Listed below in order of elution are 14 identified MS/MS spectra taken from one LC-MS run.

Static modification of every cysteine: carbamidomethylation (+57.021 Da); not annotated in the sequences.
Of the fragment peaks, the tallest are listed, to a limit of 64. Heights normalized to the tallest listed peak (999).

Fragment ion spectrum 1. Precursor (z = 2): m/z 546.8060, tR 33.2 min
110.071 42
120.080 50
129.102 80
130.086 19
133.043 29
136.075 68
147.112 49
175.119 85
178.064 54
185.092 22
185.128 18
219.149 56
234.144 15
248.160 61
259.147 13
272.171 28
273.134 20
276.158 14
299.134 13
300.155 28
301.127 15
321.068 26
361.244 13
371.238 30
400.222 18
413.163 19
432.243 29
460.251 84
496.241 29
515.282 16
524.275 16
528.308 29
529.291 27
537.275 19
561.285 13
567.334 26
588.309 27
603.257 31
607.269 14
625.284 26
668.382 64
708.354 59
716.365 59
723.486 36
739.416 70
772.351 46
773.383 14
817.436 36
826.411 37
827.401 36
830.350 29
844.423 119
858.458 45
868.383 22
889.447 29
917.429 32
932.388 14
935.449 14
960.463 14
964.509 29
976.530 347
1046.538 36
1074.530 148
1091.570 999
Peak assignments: 147.112 (y1), 248.160 (y2), 817.436 (y8), 964.509 (y9), 129.102 (y1-H2O), 130.086 (y1-NH3), 400.222 (y8-H2O++), 259.147 (b2-NH3), 120.080 (imm F)
Proposed sequence: KFAEVQAATK (prob. 90%)
Modifications: none
Protein: Elongation factor 1-gamma (g.16936, A0A1B6GUQ3)
Neutral mass: 1091.597 Da
Order taken from the database: A3-A8
Looks chimeric with: CCFETM[+15.9949]TK/2 at m/z 546.71, with 321.068 (b2), 496.241 (y4), 625.284 (y5), 772.351 (y6), 932.388 (y7)

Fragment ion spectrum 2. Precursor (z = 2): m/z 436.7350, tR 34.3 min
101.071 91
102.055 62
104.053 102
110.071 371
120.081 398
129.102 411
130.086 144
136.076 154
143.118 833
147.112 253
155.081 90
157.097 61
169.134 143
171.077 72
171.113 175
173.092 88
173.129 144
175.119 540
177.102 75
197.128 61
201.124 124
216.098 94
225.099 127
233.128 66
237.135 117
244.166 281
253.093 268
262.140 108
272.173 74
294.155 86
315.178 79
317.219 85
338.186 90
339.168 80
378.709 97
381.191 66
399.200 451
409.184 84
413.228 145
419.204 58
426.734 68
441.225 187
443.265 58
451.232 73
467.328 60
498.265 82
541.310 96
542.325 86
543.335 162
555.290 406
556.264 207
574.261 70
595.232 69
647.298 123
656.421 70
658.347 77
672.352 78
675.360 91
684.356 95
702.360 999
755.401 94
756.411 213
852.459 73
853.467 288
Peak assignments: 147.112 (y1), 262.140 (y2), 399.200 (y3), 498.265 (y4), 555.290 (y5), 702.360 (y6), 171.113 (b2), 129.102 (y1-H2O), 130.086 (y1-NH3), 381.191 (y3-H2O), 143.118 (a2), 157.097 (GV internal), 225.099 (HD-CO internal), 237.135 (VH internal), 253.093 (HD internal), 294.155 (GVH internal), 409.184 (GVHD internal), 441.225 (FGVH internal), 110.071 (imm H), 120.081 (imm F)
Proposed sequence: AVFGVHDK (prob. 99%)
Modifications: none
Protein: Peptidase S1 domain-containing protein (g.23598, A0A1B6G9F8)
Neutral mass: 871.455 Da
Order taken from the database: A1-V2

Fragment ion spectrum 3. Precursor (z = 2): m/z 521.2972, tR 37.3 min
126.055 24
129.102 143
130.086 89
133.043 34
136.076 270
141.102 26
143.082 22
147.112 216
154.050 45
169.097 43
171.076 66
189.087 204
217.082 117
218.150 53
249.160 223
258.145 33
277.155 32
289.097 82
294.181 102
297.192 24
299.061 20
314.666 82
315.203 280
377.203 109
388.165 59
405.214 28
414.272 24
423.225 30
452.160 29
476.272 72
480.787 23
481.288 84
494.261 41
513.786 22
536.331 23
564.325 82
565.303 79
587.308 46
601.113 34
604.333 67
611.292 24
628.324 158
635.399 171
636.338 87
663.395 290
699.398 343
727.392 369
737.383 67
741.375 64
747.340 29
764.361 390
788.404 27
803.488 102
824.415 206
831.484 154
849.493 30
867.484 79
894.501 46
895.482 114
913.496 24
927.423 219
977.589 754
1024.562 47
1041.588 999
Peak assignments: 147.112 (y1), 218.150 (y2), 315.203 (y3), 414.272 (y4), 481.288 (b4), 628.324 (b5), 314.666 (b5++), 727.392 (b6), 895.482 (b8), 129.102 (y1-H2O), 130.086 (y1-NH3), 297.192 (y3-H2O), 564.325 (b5-CH4SO), 611.292 (b5-NH3), 663.395 (b6-CH4SO), 831.484 (b8-CH4SO), 699.398 (a6), 867.484 (a8), 1041.588 (precursor)
Proposed sequence: RPNLM[+15.9949]VPAK (prob. 99%)
Modifications: oxidation on M5
Protein: Uncharacterized protein (g.13461, A0A1B6FSX0)
Neutral mass: 1040.580 Da
Order taken from the database: R1-L4
Looks chimeric with: SESTAAAEFK/2 at m/z 520.75, with 217.082 (b2), 294.181 (y2), 423.225 (y3), 494.261 (y4), 565.303 (y5), 636.338 (y6), 737.383 (y7), 824.415 (y8)

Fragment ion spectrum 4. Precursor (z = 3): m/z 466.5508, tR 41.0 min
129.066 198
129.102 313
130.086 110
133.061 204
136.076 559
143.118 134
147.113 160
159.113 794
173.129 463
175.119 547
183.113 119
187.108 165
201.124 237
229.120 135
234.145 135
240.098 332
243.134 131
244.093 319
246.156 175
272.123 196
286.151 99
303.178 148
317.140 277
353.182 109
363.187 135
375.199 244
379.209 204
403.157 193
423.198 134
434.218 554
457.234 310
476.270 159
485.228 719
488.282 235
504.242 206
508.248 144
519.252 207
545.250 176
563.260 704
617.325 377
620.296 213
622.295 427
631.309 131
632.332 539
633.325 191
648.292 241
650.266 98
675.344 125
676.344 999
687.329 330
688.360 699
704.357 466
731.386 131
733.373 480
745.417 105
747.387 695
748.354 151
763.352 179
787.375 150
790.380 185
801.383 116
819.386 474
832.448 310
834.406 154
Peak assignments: 175.119 (y1), 379.209 (y3), 508.248 (y4), 622.295 (y5), 317.140 (b2), 485.228 (b4), 648.292 (b5), 457.234 (a4), 620.296 (a5), 136.076 (imm Y)
Proposed sequence: RCPAYQNEFGR (prob. 99%)
Modifications: only the fixed ones
Protein: Uncharacterized protein (g.33526, A0A1B6EZ02)
Neutral mass: 1396.631 Da
Order taken from the database: R1-C2, P3-A4, F9-G10

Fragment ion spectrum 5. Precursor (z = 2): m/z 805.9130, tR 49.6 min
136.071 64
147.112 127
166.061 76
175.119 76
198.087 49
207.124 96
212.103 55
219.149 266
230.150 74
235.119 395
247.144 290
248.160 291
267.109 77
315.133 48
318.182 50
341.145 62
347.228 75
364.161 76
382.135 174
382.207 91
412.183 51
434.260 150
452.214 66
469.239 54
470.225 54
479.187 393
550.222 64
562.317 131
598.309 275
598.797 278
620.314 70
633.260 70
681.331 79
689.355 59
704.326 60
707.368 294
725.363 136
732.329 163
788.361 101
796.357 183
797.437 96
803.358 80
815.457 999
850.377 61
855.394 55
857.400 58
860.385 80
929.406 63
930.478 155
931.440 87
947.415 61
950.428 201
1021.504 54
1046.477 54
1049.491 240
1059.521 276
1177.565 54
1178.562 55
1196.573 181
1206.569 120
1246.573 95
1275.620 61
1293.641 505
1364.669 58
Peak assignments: 147.112 (y1), 248.160 (y2), 347.228 (y3), 434.260 (y4), 562.317 (y5), 815.457 (y8), 930.478 (y9), 1059.521 (y10), 1196.573 (y11), 598.797 (y11++), 1293.641 (y12), 1364.669 (y13), 247.144 (b2), 318.182 (b3), 681.331 (b6), 796.357 (b7), 950.428 (b9), 1049.491 (b10), 1177.565 (b11), 230.150 (y2-H2O), 797.437 (y8-H2O), 1178.562 (y11-H2O), 1275.620 (y12-H2O), 1246.573 (b12-H2O), 219.149 (a2), 1021.504 (a10), 207.124 (PH-CO internal), 235.119 (PH internal), 267.109 (HE internal), 364.161 (PHE internal), 382.135 (HED internal), 382.207 (PGVQ internal), 469.239 (PGVQS internal), 479.187 (PHED internal), 633.260 (PHEDPG internal)
Proposed sequence: VFAPHEDPGVQSVTK (prob. 99%)
Modifications: none
Protein: Transaldolase (g.24552, A0A1B6FT49)
Neutral mass: 1609.811 Da
Order taken from the database: V1-F2, P8-G9

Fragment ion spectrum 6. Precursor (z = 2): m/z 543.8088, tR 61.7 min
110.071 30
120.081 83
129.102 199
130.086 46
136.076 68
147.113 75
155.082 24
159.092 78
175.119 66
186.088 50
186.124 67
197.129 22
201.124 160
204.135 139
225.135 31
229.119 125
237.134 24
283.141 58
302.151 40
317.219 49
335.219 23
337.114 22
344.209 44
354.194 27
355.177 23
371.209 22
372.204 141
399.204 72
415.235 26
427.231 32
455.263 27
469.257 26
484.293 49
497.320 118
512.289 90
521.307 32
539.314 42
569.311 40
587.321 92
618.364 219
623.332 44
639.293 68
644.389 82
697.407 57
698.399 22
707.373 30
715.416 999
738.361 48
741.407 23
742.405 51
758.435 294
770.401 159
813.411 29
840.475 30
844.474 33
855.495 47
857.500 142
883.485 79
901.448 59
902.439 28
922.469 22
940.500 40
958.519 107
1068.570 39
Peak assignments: 147.113 (y1), 204.135 (y2), 317.219 (y3), 521.307 (y5), 618.364 (y6), 715.416 (y7), 958.519 (y9), 186.124 (b2), 372.204 (b3), 469.257 (b4), 623.332 (b6), 770.401 (b7), 883.485 (b8), 940.500 (b9), 129.102 (y1-H2O), 130.086 (y1-NH3), 354.194 (b3-H2O), 355.177 (b3-NH3), 344.209 (a3), 742.405 (a7), 855.495 (a8), 155.082 (PG internal), 302.151 (PGF internal), 399.204 (PPGF internal), 415.235 (PGFI internal), 512.289 (PPGFI internal), 569.311 (PPGFIG internal), 120.081 (imm F), 159.092 (imm W)
Proposed sequence: KGWPPGFIGK (prob. 99%)
Modifications: none
Protein: DUF4776 domain-containing protein (g.28630, A0A1B6FYN2)
Neutral mass: 1085.603 Da
Order taken from the database: none

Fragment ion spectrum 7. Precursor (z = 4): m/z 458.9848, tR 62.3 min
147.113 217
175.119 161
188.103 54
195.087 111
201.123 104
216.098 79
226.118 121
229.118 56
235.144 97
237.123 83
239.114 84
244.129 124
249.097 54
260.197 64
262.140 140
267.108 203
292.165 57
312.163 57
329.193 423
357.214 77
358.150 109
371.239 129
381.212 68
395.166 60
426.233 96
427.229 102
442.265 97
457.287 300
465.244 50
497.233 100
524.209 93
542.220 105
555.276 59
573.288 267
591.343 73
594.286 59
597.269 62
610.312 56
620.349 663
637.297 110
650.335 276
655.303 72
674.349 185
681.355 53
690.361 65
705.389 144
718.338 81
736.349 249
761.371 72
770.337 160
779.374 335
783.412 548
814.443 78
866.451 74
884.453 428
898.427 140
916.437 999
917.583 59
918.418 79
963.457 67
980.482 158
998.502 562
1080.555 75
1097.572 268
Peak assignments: 175.119 (y1), 329.193 (y3), 457.287 (y4), 620.349 (y5), 783.412 (y6), 884.453 (y7), 998.502 (y8), 1097.572 (y9), 244.129 (b2), 357.214 (b3), 573.288 (b5), 736.349 (b6), 312.163 (y3-NH3), 866.451 (y7-H2O), 980.482 (y8-H2O), 1080.555 (y9-NH3), 226.118 (b2-H2O), 426.233 (b4-H2O), 555.276 (b5-H2O), 718.338 (b6-H2O), 188.103 (NT-CO internal), 201.123 (LS internal), 216.098 (NT internal), 229.118 (DL internal), 292.165 (YK internal)
Proposed sequence: KDLSEYVNTYYKPGR (prob. 99%)
Modifications: none
Protein: Mitochondrial-processing peptidase subunit beta (g.26414, A0A1B6GLP2)
Neutral mass: 1831.910 Da
Order taken from the database: K1-D2, S4-E5, P13-G14
Looks chimeric with: HETSSLDK/2 at m/z 458.72, with 147.113 (y1), 262.140 (y2), 267.108 (b2), 542.220 (b5), 650.335 (y6), 655.303 (b6), 779.374 (y7)

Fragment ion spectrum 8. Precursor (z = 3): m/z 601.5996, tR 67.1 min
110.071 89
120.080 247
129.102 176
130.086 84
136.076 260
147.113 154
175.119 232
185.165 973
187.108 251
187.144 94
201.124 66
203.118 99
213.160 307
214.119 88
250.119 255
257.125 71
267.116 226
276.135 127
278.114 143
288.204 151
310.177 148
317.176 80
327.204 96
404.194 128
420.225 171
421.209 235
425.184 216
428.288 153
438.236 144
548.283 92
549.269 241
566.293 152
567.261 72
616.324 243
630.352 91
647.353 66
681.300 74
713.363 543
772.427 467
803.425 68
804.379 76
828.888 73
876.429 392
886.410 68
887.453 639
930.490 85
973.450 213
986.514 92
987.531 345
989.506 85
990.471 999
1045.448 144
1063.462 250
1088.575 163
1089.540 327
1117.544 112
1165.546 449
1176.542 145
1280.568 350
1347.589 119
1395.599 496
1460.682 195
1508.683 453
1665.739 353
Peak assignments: 175.119 (y1), 616.324 (y5), 772.427 (y6), 887.453 (y7), 1165.546 (y9), 1280.568 (y10), 1395.599 (y11), 1508.683 (y12), 267.116 (a2), 120.080 (imm F), 136.076 (imm Y)
Proposed sequence: M[+15.9949]FLDDYDDRPVMNR (prob. 99%)
Modifications: oxidation on M1
Protein: Uncharacterized protein (g.13429, A0A1B6G5U6)
Neutral mass: 1801.777 Da
Order taken from the database: M1-F2, Y6-D7, P10-N13
Looks chimeric with: IVNYFQQYK/2 at m/z 601.81, with 147.113 (y1), 213.160 (b2), 310.177 (y2), 327.204 (b3), 438.236 (y3), 566.293 (y4), 713.363 (y5), 876.429 (y6), 990.471 (y7), 1089.540 (y8)

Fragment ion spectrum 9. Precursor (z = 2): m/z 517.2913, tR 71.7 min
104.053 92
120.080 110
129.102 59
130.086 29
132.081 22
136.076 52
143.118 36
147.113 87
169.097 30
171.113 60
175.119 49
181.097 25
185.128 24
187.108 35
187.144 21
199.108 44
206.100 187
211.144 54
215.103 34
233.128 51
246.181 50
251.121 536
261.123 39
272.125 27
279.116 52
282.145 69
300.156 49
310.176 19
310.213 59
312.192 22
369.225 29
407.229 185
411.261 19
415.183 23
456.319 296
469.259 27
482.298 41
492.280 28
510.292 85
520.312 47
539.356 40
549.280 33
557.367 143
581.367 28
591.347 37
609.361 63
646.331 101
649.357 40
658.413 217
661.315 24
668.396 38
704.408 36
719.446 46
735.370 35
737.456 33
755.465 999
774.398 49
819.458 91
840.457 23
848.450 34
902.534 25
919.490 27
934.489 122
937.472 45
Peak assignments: 147.113 (y1), 246.181 (y2), 456.319 (y4), 557.367 (y5), 658.413 (y6), 755.465 (y7), 902.534 (y8), 279.116 (b2), 129.102 (y1-H2O), 130.086 (y1-NH3), 539.356 (y5-H2O), 737.456 (y7-H2O), 251.121 (a2), 171.113 (PT-CO internal), 181.097 (PT-H2O internal), 199.108 (PT internal), 211.144 (PL internal), 282.145 (PTT-H2O internal), 300.156 (PTT internal), 310.213 (PLV internal), 312.192 (TPL internal), 411.261 (TPLV internal), 510.292 (PTTPL internal), 609.361 (PTTPLV internal), 104.053 (imm M), 120.080 (imm F)
Proposed sequence: MFPTTPLVK (prob. 99%)
Modifications: none
Neutral mass: 1032.568 Da
Order taken from the database: P6-L7

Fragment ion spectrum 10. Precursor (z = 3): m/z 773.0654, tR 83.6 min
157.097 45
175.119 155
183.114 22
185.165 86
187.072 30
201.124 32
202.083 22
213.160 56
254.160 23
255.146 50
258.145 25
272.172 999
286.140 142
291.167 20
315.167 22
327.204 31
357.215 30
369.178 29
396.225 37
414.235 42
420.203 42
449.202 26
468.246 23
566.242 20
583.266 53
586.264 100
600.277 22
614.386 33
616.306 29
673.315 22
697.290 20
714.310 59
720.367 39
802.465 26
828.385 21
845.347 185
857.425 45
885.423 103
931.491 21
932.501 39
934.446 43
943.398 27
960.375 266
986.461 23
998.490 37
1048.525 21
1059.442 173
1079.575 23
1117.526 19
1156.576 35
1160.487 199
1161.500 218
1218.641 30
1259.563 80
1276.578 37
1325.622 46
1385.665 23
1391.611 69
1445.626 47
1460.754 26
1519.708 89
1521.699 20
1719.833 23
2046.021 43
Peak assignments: 175.119 (y1), 272.172 (y2), 720.367 (y6), 857.425 (y7), 986.461 (y8), 1156.576 (y10), 213.160 (b2), 327.204 (b3), 414.235 (b4), 1048.525 (b9), 1218.641 (b11), 1460.754 (b13), 2046.021 (b18), 254.160 (y2-H2O), 255.146 (y2-NH3), 396.225 (b4-H2O), 185.165 (a2), 315.167 (NSL internal), 357.215 (LKD internal), 449.202 (DYLG internal)
Proposed sequence: IVNSLKDDYLGLEHYGLDPR (prob. 99%)
Modifications: none
Protein: Uncharacterized protein (g.24034, A0A1B6ETI4)
Neutral mass: 2316.174 Da
Order taken from the database: I1-V2, L5-Y9, Y15-D18
Looks chimeric with: VGEVTVDMMYGGMR/2 at m/z 772.85, with 157.097 (b2), 286.140 (b3), 420.203 (y4), 583.266 (y5), 714.310 (y6), 845.347 (y7), 960.375 (y8), 1059.442 (y9), 1160.487 (y10), 1259.563 (y11), 1445.626 (y13)

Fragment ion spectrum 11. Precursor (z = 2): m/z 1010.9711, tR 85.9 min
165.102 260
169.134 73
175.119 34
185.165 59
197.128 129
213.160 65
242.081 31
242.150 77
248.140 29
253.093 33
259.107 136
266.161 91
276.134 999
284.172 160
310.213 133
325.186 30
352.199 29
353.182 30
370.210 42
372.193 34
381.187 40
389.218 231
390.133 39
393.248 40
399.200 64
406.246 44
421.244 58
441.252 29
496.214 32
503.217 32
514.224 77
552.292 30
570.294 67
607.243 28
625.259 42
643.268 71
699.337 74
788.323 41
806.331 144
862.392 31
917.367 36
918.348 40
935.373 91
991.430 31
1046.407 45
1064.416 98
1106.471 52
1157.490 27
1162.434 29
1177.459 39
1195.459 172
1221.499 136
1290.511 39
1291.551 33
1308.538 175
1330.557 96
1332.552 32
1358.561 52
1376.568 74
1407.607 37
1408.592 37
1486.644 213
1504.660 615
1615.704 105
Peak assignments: 284.172 (y2), 399.200 (y3), 514.224 (y4), 643.268 (y5), 806.331 (y6), 935.373 (y7), 1064.416 (y8), 1195.459 (y9), 1308.538 (y10), 1407.607 (y11), 1504.660 (y12), 276.134 (b2), 389.218 (b3), 266.161 (y2-H2O), 381.187 (y3-H2O), 496.214 (y4-H2O), 625.259 (y5-H2O), 788.323 (y6-H2O), 917.367 (y7-H2O), 918.348 (y7-NH3), 1046.407 (y8-H2O), 1486.644 (y12-H2O), 1615.704 (y13-NH3), 259.107 (b2-NH3), 372.193 (b3-NH3), 248.140 (a2), 169.134 (PV-CO internal), 185.165 (VL-CO internal), 197.128 (PV internal), 213.160 (VL internal), 242.150 (QL internal), 253.093 (DH internal), 310.213 (PVL internal), 325.186 (QPV internal), 370.210 (QLQ internal), 390.133 (MEE internal), 441.252 (PVLM internal), 503.217 (LMEE internal), 570.294 (PVLME internal), 699.337 (PVLMEE internal)
Proposed sequence: FQLQPVLMEEYEDDHK (prob. 99%)
Modifications: none
Protein: Transferrin-like domain-containing protein (g.39931, A0A1B6EM23)
Neutral mass: 2019.928 Da
Order taken from the database: F1-Q2, H15-K16

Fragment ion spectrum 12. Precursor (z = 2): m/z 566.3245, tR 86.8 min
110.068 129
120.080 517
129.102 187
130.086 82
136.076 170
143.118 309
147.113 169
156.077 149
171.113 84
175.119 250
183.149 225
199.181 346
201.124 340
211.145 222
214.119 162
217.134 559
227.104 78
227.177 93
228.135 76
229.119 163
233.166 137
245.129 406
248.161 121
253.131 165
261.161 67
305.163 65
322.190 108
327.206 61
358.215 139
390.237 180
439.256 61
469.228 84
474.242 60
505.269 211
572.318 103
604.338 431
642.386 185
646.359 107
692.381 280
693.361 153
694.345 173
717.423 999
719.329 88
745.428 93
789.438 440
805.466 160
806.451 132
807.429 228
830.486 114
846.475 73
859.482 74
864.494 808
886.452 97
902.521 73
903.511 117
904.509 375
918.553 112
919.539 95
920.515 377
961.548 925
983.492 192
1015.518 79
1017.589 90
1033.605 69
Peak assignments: 147.113 (y1), 248.161 (y2), 390.237 (y4), 505.269 (y5), 253.131 (y5++), 604.338 (y6), 717.423 (y7), 864.494 (y8), 961.548 (y9), 171.113 (b2), 129.102 (y1-H2O), 130.086 (y1-NH3), 846.475 (y8-H2O), 143.118 (a2), 358.215 (LPF internal), 120.080 (imm F)
Proposed sequence: GLPFLVDAATK (prob. 99%)
Modifications: none
Neutral mass: 1130.634 Da
Order taken from the database: G1-L2

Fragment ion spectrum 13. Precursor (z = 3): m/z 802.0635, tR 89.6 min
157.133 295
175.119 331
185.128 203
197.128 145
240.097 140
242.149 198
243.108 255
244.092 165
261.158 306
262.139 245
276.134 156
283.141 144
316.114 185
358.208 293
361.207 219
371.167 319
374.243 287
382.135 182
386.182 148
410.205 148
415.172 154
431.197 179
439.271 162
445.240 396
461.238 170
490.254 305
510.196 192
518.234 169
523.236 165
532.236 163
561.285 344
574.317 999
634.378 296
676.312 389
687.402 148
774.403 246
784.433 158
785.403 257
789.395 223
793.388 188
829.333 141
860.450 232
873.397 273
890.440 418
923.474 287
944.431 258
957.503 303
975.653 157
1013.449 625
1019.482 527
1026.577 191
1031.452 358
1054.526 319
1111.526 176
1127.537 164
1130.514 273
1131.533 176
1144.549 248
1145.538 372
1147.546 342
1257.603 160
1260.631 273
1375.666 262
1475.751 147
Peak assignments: 262.139 (y2), 361.207 (y3), 490.254 (y4), 561.285 (y5), 676.312 (y6), 789.395 (y7), 890.440 (y8), 1019.482 (y9), 1147.546 (y10), 1260.631 (y11), 185.128 (b2), 873.397 (b8), 944.431 (b9), 1031.452 (b10), 1144.549 (b11), 1130.514 (y10-NH3), 410.205 (b4-H2O), 1013.449 (b10-H2O), 157.133 (a2), 316.114 (DAE internal)
Proposed sequence: AIQDSKDDASIIQETIDAEVDK (prob. 99%)
Modifications: none
Protein: MICOS complex subunit MIC60 (g.36590, A0A1B6F2J6)
Neutral mass: 2403.169 Da
Order taken from the database: A1-I2, Q3-D8, D21-K22

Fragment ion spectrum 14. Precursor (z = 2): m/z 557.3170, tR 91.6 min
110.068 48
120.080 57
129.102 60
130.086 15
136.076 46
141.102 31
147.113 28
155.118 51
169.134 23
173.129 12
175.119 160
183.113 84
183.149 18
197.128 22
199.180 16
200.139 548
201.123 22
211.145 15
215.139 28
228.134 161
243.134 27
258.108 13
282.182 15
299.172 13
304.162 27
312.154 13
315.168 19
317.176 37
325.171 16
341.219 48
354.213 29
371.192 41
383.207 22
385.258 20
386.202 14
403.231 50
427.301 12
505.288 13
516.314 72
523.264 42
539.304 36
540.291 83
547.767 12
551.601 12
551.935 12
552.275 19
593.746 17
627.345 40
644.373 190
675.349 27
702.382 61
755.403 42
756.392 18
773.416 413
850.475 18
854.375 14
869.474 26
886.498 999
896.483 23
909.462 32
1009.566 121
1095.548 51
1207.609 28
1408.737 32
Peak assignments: 175.119 (y1), 304.162 (y2), 403.231 (y3), 516.314 (y4), 644.373 (y5), 773.416 (y6), 886.498 (y7), 228.134 (b2), 341.219 (b3), 386.202 (y3-NH3), 627.345 (y5-NH3), 755.403 (y6-H2O), 756.392 (y6-NH3), 869.474 (y7-NH3), 200.139 (a2), 215.139 (LE-CO internal), 243.134 (LE internal), 258.108 (EQ internal), 371.192 (LEQ internal)
Proposed sequence: NILEQLVER (prob. 99%)
Modifications: none
Neutral mass: 1112.619 Da
Order taken from the database: N1-I2

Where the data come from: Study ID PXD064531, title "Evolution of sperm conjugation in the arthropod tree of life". Recorded for this sample: organism: Cuerna striata; material: spermatostyles (pooled from several males); extract: SDS-PAGE gel slice, in-gel tryptic digest; fraction: gel slice 2. Protease: trypsin. Instrument of acquisition: Orbitrap Fusion Lumos.